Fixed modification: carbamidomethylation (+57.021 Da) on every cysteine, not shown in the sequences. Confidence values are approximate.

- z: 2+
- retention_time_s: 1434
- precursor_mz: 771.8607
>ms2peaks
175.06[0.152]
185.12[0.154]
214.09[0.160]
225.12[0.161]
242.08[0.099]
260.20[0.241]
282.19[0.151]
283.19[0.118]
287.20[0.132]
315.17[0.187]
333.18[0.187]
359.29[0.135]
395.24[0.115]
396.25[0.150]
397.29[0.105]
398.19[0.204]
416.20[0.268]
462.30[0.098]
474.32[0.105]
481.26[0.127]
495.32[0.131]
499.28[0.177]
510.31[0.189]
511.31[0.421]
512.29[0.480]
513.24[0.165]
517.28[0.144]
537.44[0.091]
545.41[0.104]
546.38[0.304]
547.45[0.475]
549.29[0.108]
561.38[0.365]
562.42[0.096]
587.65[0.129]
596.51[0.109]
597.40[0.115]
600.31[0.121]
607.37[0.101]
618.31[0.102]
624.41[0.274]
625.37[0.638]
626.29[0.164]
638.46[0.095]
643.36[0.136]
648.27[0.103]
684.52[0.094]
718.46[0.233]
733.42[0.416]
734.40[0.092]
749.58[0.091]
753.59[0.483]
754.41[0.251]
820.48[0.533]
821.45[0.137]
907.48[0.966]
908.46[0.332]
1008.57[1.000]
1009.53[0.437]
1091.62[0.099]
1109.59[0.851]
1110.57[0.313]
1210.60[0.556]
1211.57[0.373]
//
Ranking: {"SSGTTTTSSGDSDVIK": "very high"}
Elemental formula: C60H103N17O30 | Calculated monoisotopic mass: 1541.7057 Da | Precursor mass error: +0.8 ppm | Matched intensity: 52% | Backbone bonds with an ion: 11 of 15 | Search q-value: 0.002 | Observed mass: 1541.707 Da | Termini: one end was not made by the enzyme | Residues the ladder does not order: G3-T4, G10-D11, I15-K16
Annotated peaks: {"175.06": "b2", "214.09": "b3-H2O", "260.20": "y2", "315.17": "b4-H2O", "333.18": "b4", "359.29": "y3", "416.20": "b5-H2O", "474.32": "y4", "517.28": "b6-H2O", "561.38": "y5", "562.42": "y5 M+1", "618.31": "b7-H2O", "733.42": "y7", "734.40": "y7 M+1", "820.48": "y8", "821.45": "y8 M+1", "907.48": "y9", "908.46": "y9 M+1", "1008.57": "y10", "1009.53": "y10 M+1", "1109.59": "y11", "1110.57": "y11 M+1", "1210.60": "y12", "1211.57": "y12 M+1"}

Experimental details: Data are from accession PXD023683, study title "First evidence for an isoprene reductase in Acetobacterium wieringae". Sample conditions: organism: enrichment culture (Acetobacterium wieringae and Comamonas sp.); material: cells; medium: H2/bicarbonate minimal medium; treatment: isoprene; time: 10 days. Digested with trypsin. The spectra come from Orbitrap Fusion Lumos, and fragmentation was by HCD. Fragment masses are of low resolution, good to about 0.5 m/z.